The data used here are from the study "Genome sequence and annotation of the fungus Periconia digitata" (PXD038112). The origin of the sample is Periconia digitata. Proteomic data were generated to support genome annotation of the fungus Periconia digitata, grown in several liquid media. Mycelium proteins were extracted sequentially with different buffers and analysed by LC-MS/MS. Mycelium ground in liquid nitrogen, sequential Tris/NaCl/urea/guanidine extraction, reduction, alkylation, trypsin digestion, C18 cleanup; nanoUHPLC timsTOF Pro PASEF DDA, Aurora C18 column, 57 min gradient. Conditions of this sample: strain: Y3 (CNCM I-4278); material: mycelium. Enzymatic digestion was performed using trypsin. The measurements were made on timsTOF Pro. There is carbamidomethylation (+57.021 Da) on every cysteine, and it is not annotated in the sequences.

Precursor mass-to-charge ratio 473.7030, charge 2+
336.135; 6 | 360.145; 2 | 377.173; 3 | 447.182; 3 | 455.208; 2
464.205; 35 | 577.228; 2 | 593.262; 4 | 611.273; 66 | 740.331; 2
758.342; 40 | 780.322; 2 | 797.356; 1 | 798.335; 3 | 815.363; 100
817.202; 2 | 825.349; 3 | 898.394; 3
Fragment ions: y7 815.363 | y5 611.273 | y6 758.342 | y4 464.205 | b3 336.135 | y5-H2O 593.262 | y3 377.173 | y7-NH3 798.335 | y4-NH3 447.182 | y3-NH3 360.145 | y6-H2O 740.331 | y7-H2O 797.356
ID: MGFFSSDR
Probability correct: 0.99
PTMs: none; Molecular formula: C41H59N11O13S; Matched intensity: 95%; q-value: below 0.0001; From protein: Alpha-1,4 glucan phosphorylase (PDIGIT_LOCUS213, A0A9W4XCY4); Organism: Periconia digitata; Precursor neutral mass: 945.391 Da